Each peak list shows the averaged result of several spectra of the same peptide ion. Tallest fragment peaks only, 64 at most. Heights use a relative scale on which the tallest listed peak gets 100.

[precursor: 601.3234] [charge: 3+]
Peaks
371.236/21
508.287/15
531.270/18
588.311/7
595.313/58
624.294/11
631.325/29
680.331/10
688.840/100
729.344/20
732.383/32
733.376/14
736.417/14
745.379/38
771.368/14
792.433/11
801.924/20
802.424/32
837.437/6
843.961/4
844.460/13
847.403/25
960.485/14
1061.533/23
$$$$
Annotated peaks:
- 371.236: y3 +PVR
- 508.287: y4 +H
- 595.313: y5 +S
- 732.383: y6 +H
- 847.403: y7 +D
- 960.485: y8 +L
- 1061.533: y9 +T
- 531.270: y9(2+)
- 631.325: y11(2+) +SI
- 688.840: y12(2+) +D
- 745.379: y13(2+) +I
- 801.924: y14(2+) +L
- 837.437: y15(2+) +A
- 680.331: y12-17(2+)
- 733.376: y6 isotope
- 802.424: y14(2+) isotope
Call: QALIDSITLDHSHPVR
Probability correct: 99%
Matched intensity: 83%
Cleavages seen: 12 of 15
Order not shown by the fragments: S6-I7, P14-R16

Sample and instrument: Sample organism: Zea mays. Tandem mass spectra were obtained by CID.